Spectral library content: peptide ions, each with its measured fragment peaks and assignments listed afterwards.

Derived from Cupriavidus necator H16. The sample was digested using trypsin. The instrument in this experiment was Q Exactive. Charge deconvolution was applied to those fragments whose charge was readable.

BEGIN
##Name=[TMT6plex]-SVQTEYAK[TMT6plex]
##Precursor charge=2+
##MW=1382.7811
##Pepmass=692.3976
#m/z (Th),Rel. Int.,assignment
104.05,4,
120.08,8,
132.08,2,
136.08,4,immonium Y
144.08,2,
155.13,2,
158.09,2,
172.07,3,
173.15,6,
175.12,2,
178.09,2,
186.09,3,
186.15,4,
188.16,2,
193.10,2,
205.10,2,
212.10,1,
230.17,46,tag ion
257.16,3,
273.21,2,
285.16,2,
289.21,3,a1
301.21,4,
303.11,4,
317.20,15,b1
329.24,3,
358.23,2,
376.28,17,y1
378.14,2,
388.28,7,a2
398.26,2,b2-H2O
414.29,2,
416.27,9,b2
429.27,1,
447.31,11,y2
516.34,2,a3
544.33,9,b3
610.38,9,y3
645.38,4,b4
654.42,2,
670.38,2,
676.39,2,
682.41,2,
739.42,3,y4
746.43,2,a5
774.42,10,b5
840.47,9,y5
908.60,2,
909.49,2,a6
937.48,8,b6
951.50,3,y6-NH3
968.53,6,y6
1008.52,6,b7
1047.68,3,
1064.70,23,
1067.60,5,y7
1154.63,5,
1210.65,7,
1212.64,2,
1228.67,43,
1300.75,2,
1318.76,3,
1365.77,14,
1383.79,100,p
END
Est. probability: 0.99

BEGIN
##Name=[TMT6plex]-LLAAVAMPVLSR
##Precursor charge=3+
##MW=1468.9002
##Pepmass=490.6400
#m/z (Th),Rel. Int.,assignment
102.06,5,
102.07,8,
104.05,26,immonium M
110.07,4,
112.09,5,immonium R-NH3
113.07,2,
115.09,2,
116.07,3,
120.08,16,
124.08,2,
133.09,11,
136.08,3,
143.12,3,
158.09,7,y1-NH3
163.11,2,
169.13,24,internal PV-CO
173.09,3,
173.15,3,
175.09,3,
175.12,23,y1
177.11,2,
197.13,21,internal PV
201.13,3,internal LS
229.10,3,internal MP
230.17,17,tag ion
245.13,6,y2-NH3
247.15,5,
262.15,6,y2
274.19,3,
297.07,5,
299.71,2,
310.21,5,internal PVL
315.26,5,a1
328.17,3,internal MPV
343.26,20,b1
345.20,3,
355.13,2,
358.21,7,y3-NH3
370.88,5,
372.88,2,
375.24,17,y3
376.28,21,
412.88,15,
413.08,2,
430.89,18,
456.34,19,b2
460.69,2,
474.31,15,y4
487.27,2,
527.38,41,b3
544.30,10,
553.35,3,y5-H2O
554.33,3,y5-NH3
562.06,3,
570.42,5,a4
571.36,100,y5
598.42,94,b4
602.45,2,
657.38,2,
669.49,4,a5
697.48,45,b5
702.40,12,y6
768.52,24,b6
773.44,14,y7
END
Est. probability: 0.99

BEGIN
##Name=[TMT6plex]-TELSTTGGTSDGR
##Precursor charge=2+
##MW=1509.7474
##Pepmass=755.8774
#m/z (Th),Rel. Int.,assignment
110.07,1,
112.09,3,immonium R-NH3
116.07,1,
143.12,2,
149.05,1,
157.11,1,y1-H2O
158.09,5,y1-NH3
159.08,1,
167.06,5,
169.04,2,
172.11,1,
173.09,1,
173.15,4,
175.12,8,y1
186.15,2,
215.12,3,y2-NH3
225.05,1,
230.17,14,tag ion
232.14,43,y2
287.19,2,
303.22,2,a1
330.14,2,y3-NH3
331.22,7,b1
376.28,1,
395.26,1,
417.28,1,
432.27,2,a2
442.27,2,
451.25,1,
460.26,11,b2
545.35,2,a3
573.35,5,b3
660.38,5,b4
724.87,2,
743.42,2,b5-H2O
750.34,2,y8
761.42,3,b5
834.48,1,a6
844.47,1,b6-H2O
851.39,3,y9
862.47,2,b6
919.50,1,b7
938.42,5,y10
976.52,3,b8
1051.51,6,y11
1152.59,3,
1180.55,4,y12
1183.53,1,
1279.62,9,b11
1281.60,5,
1311.61,2,
1320.60,1,
1337.63,4,
1339.62,2,
1355.64,31,
1466.73,10,
1492.75,10,
1510.76,100,p
END
Est. probability: 0.99

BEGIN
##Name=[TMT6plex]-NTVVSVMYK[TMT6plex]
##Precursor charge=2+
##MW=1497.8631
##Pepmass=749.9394
#m/z (Th),Rel. Int.,assignment
110.07,4,
120.08,4,
136.08,5,immonium Y
143.12,5,
155.13,2,
158.09,2,
167.09,3,
169.10,2,
173.15,8,
175.12,7,
186.15,5,
230.17,55,tag ion
273.21,3,
301.21,5,
316.22,3,a1
343.25,2,
344.22,13,b1
372.25,4,
376.28,26,y1
401.24,2,
417.27,6,a2
443.28,3,
445.26,17,b2
447.31,3,
455.24,2,
500.31,3,
516.34,5,a3
526.32,2,b3-H2O
530.32,2,
539.34,12,y2
544.33,18,b3
587.34,4,
610.32,2,
643.40,15,b4
658.37,7,
670.38,13,y3
712.42,3,b5-H2O
729.41,6,
730.43,13,b5
769.45,5,y4
800.45,2,
804.57,9,
811.49,5,b6-H2O
829.50,7,b6
856.48,15,y5
915.47,6,
955.55,12,y6
960.54,7,b7
990.64,2,
1054.62,4,y7
1115.59,2,
1123.60,3,b8
1132.71,3,
1155.67,4,y8
1219.75,3,
1269.71,4,
1325.74,3,
1332.83,3,
1343.76,32,
1454.85,2,
1480.86,10,
1498.88,100,p
2090.17,5,
2092.18,7,
END
Est. probability: 0.99

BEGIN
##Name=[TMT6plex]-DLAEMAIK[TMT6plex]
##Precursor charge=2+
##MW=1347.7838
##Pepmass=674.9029
#m/z (Th),Rel. Int.,assignment
104.05,3,immonium M
110.07,5,
115.09,3,
120.08,21,
136.08,10,
141.10,3,
143.12,4,
155.08,12,
159.09,11,
161.08,4,
171.11,4,
173.15,6,
175.12,6,
176.16,3,
177.07,8,
186.15,4,
188.16,3,
199.11,2,
201.07,3,
212.10,4,
215.14,4,
226.16,5,
230.17,57,tag ion
254.15,6,
256.13,6,
262.09,25,
272.16,4,
273.21,4,
286.16,3,
301.24,8,
310.70,3,
315.26,3,
327.20,4,
329.24,18,
343.26,7,
345.20,18,b1
375.17,7,
376.28,38,y1
430.29,11,a2
444.30,4,
458.28,8,b2
489.36,8,y2
517.28,2,
523.35,7,
529.32,8,b3
543.37,4,y3-NH3
560.40,5,y3
570.38,3,
620.40,58,
630.37,7,a4
658.36,13,b4
691.44,5,y4
776.49,4,
789.40,8,b5
820.48,5,y5
860.44,14,b6
873.54,15,
891.52,5,y6
973.52,4,b7
1004.60,5,y7
1190.67,9,
1192.66,4,
1194.67,14,
1348.79,100,p
END
Est. probability: 0.90

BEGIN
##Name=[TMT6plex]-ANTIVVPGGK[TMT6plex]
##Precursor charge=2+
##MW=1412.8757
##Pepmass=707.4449
#m/z (Th),Rel. Int.,assignment
101.07,3,
102.06,2,
110.07,9,
112.09,3,
120.08,4,
136.08,5,
143.12,3,
155.08,3,internal PG
155.13,3,
158.09,2,
167.09,2,
169.10,3,
173.15,9,
175.12,11,
186.15,5,
216.10,3,internal NT
230.17,66,tag ion
259.11,6,
273.21,13,a1
301.21,21,b1
301.25,4,
329.18,3,internal NTI
329.24,6,
330.14,9,
343.25,3,
345.20,2,
352.25,2,
376.28,12,y1
400.28,7,
415.25,10,b2
416.23,3,
432.26,2,
433.26,5,
433.30,5,y2
448.28,5,
472.28,3,
488.31,8,a3
490.32,4,y3
498.29,2,b3-H2O
516.30,23,b3
529.32,5,
547.35,3,
561.36,3,
587.37,89,y4
601.39,10,a4
611.38,3,b4-H2O
628.39,3,
629.39,27,b4
686.44,18,y5
700.46,3,a5
728.45,39,b5
760.43,2,
785.51,11,y6
827.52,29,b6
898.60,4,y7
999.64,2,y8
1113.69,2,y9
1215.63,12,
1256.74,2,
1258.79,3,
1259.77,16,
1394.70,7,
1395.87,8,
1413.89,100,p
END
Est. probability: 0.99